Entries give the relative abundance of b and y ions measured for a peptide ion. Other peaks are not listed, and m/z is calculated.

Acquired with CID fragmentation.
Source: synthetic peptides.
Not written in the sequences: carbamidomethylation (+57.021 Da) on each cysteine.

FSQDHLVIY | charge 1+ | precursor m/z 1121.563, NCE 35
363.166  5 <b3>
394.234  1 <y3>
478.193  11 <b4>
507.318  1 <y4>
615.252  75 <b5>
644.377  28 <y5>
728.336  419 <b6>
759.404  8 <y6>
827.405  817 <b7>
887.462  6 <y7>
940.489  999 <b8>
974.494  5 <y8>

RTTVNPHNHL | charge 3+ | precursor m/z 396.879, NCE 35
132.102  58 <y1>
180.106  2 <b3(2+)>
192.106  1 <y3(2+)>
229.640  37 <b4(2+)>
258.156  15 <b2>
260.635  72 <y4(2+)>
269.161  24 <y2>
286.661  31 <b5(2+)>
309.161  680 <y5(2+)>
335.188  27 <b6(2+)>
359.204  358 <b3>
366.183  113 <y6(2+)>
383.204  121 <y3>
403.717  18 <b7(2+)>
458.272  324 <b4>
460.738  94 <b8(2+)>
466.241  6 <y8(2+)>
516.765  62 <y9(2+)>
520.263  221 <y4>
529.268  999 <b9(2+)>
572.315  488 <b5>
617.315  260 <y5>
669.368  7 <b6>
731.358  22 <y6>
806.427  10 <b7>
830.427  1 <y7>
920.470  18 <b8>
931.474  1 <y8>
1032.522  1 <y9>

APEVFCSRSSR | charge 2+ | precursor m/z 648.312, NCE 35
262.151  28 <y2>
298.140  158 <b3>
349.183  98 <y3>
397.208  77 <b4>
450.211  44 <y7(2+)>
474.224  17 <b8(2+)>
499.745  999 <y8(2+)>
505.284  62 <y4>
544.277  35 <b5>
561.256  42 <b10(2+)>
564.267  298 <y9(2+)>
592.316  80 <y5>
612.793  182 <y10(2+)>
704.307  27 <b6>
752.347  44 <y6>
791.339  21 <b7>
899.415  86 <y7>
947.440  99 <b8>
998.484  25 <y8>
1034.472  51 <b9>
1121.504  154 <b10>
1127.526  23 <y9>

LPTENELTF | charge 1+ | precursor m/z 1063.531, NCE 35
312.192  15 <b3>
380.218  14 <y3>
441.234  212 <b4>
509.261  45 <y4>
555.277  173 <b5>
623.304  56 <y5>
684.320  999 <b6>
752.346  283 <y6>
797.404  615 <b7>
853.394  140 <y7>
898.452  430 <b8>
950.447  162 <y8>

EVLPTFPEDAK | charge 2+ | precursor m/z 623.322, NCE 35
218.150  25 <y2>
229.118  133 <b2>
333.177  9 <y3>
342.202  161 <b3>
353.674  1 <y6(2+)>
404.198  1 <y7(2+)>
439.255  2 <b4>
452.724  795 <y8(2+)>
462.219  5 <y4>
509.266  375 <y9(2+)>
540.303  9 <b5>
559.272  547 <y5>
687.371  67 <b6>
706.341  95 <y6>
784.424  1 <b7>
807.388  37 <y7>
904.441  999 <y8>
913.467  3 <b8>
1017.525  127 <y9>
1028.494  18 <b9>
1099.531  7 <b10>
1116.594  1 <y10>

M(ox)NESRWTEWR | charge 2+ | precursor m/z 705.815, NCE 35
262.086  15 <b2>
317.634  4 <b5(2+)>
361.198  999 <y2>
389.188  7 <y5(2+)>
391.128  16 <b3>
461.198  4 <b7(2+)>
467.238  17 <y6(2+)>
478.160  8 <b4>
490.241  10 <y3>
510.754  327 <y7(2+)>
575.275  47 <y8(2+)>
591.289  29 <y4>
618.759  10 <b9(2+)>
632.297  38 <y9(2+)>
634.261  20 <b5>
777.368  88 <y5>
820.341  7 <b6>
921.388  28 <b7>
1020.501  15 <y7>
1050.431  763 <b8>
1236.510  59 <b9>
1263.587  1 <y9>

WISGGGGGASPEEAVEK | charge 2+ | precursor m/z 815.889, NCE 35
276.155  56 <y2>
300.171  79 <b2>
375.224  59 <y3>
387.203  70 <b3>
444.224  59 <b4>
444.719  59 <y8(2+)>
446.261  123 <y4>
480.238  3 <y9(2+)>
501.246  38 <b5>
558.267  44 <b6>
565.770  16 <y12(2+)>
575.304  67 <y5>
594.281  30 <y13(2+)>
615.289  51 <b7>
622.791  20 <y14(2+)>
666.307  596 <y15(2+)>
672.310  37 <b8>
704.346  14 <y6>
722.849  64 <y16(2+)>
743.347  226 <b9>
801.399  532 <y7>
830.379  69 <b10>
888.431  750 <y8>
927.432  6 <b11>
959.468  179 <y9>
1016.490  243 <y10>
1056.474  46 <b12>
1073.511  221 <y11>
1130.532  257 <y12>
1185.517  92 <b13>
1187.554  168 <y13>
1244.575  310 <y14>
1256.554  62 <b14>
1331.607  999 <y15>
1355.623  102 <b15>
1444.691  14 <y16>
1484.665  95 <b16>

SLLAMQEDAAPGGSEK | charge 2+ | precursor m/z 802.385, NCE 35
276.155  4 <y2>
314.207  28 <b3>
358.682  2 <y8(2+)>
363.187  8 <y3>
385.245  38 <b4>
416.196  1 <y9(2+)>
420.209  12 <y4>
477.230  17 <y5>
516.285  35 <b5>
544.746  7 <y11(2+)>
574.283  999 <y6>
610.267  22 <y12(2+)>
644.344  41 <b6>
645.320  251 <y7>
645.785  251 <y13(2+)>
702.327  107 <y14(2+)>
716.357  76 <y8>
758.869  5 <y15(2+)>
773.386  65 <b7>
831.384  136 <y9>
888.413  40 <b8>
959.450  122 <b9>
960.427  204 <y10>
1030.487  463 <b10>
1088.485  162 <y11>
1127.540  10 <b11>
1184.562  14 <b12>
1219.526  113 <y12>
1241.583  12 <b13>
1290.563  70 <y13>
1328.615  10 <b14>
1403.647  7 <y14>
1457.658  16 <b15>
1516.731  1 <y15>

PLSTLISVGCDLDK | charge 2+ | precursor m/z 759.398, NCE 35
262.140  16 <y2>
298.176  54 <b3>
375.224  39 <y3>
399.224  44 <b4>
403.689  1 <y7(2+)>
447.205  2 <y8(2+)>
490.251  41 <y4>
503.747  3 <y9(2+)>
512.308  220 <b5>
560.289  1 <y10(2+)>
625.392  376 <b6>
650.281  163 <y5>
654.329  10 <y12(2+)>
707.303  695 <y6>
710.871  4 <y13(2+)>
712.424  85 <b7>
806.371  229 <y7>
811.492  50 <b8>
868.514  21 <b9>
893.403  999 <y8>
1006.487  803 <y9>
1028.544  15 <b10>
1119.571  127 <y10>
1143.571  57 <b11>
1220.619  100 <y11>
1256.656  27 <b12>
1307.651  307 <y12>
1371.682  69 <b13>
1420.735  18 <y13>

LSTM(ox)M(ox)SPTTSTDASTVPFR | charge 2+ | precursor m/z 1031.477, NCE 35
322.187  15 <y2>
419.240  999 <y3>
497.254  12 <y9(2+)>
518.309  155 <y4>
619.356  207 <y5>
683.274  56 <b6>
706.388  240 <y6>
777.425  190 <y7>
807.377  51 <y15(2+)>
880.895  201 <y16(2+)>
881.374  42 <b8>
892.452  111 <y8>
931.419  59 <y17(2+)>
974.935  51 <y18(2+)>
982.422  166 <b9>
993.500  287 <y9>
1069.454  59 <b10>
1080.532  405 <y10>
1170.502  38 <b11>
1181.580  111 <y11>
1282.627  49 <y12>
1285.529  149 <b12>
1356.566  44 <b13>
1379.680  768 <y13>
1443.598  126 <b14>
1466.712  156 <y14>
1544.646  68 <b15>
1613.748  78 <y15>
1643.714  469 <b16>
1740.767  26 <b17>